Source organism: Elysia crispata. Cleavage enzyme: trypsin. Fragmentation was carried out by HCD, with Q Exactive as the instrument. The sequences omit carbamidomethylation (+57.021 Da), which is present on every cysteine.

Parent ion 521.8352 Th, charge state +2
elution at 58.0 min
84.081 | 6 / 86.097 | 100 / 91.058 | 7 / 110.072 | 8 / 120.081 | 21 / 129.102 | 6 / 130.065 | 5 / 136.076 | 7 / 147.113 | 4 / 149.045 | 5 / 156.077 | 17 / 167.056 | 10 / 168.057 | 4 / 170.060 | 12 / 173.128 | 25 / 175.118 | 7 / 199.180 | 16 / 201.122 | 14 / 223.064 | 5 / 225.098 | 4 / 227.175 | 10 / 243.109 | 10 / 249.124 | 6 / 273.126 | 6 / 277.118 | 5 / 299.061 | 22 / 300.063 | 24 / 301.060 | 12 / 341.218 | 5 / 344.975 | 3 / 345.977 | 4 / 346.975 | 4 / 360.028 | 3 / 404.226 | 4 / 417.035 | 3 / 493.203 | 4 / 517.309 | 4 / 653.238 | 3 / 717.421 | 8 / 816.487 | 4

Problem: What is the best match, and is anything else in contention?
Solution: LLVSLLTAGR, almost certain, 99%

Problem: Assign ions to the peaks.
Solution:
y1 +R 175.118
y4 +TAG 404.226
y5 +L 517.309
y7 +SL 717.421
y8 +V 816.487
b2 +LL 227.175
a2 199.180
imm. L/I 86.097

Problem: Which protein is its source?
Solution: Annexin (RRG08_061741, A0AAE1A8E2), residues 148 to 157.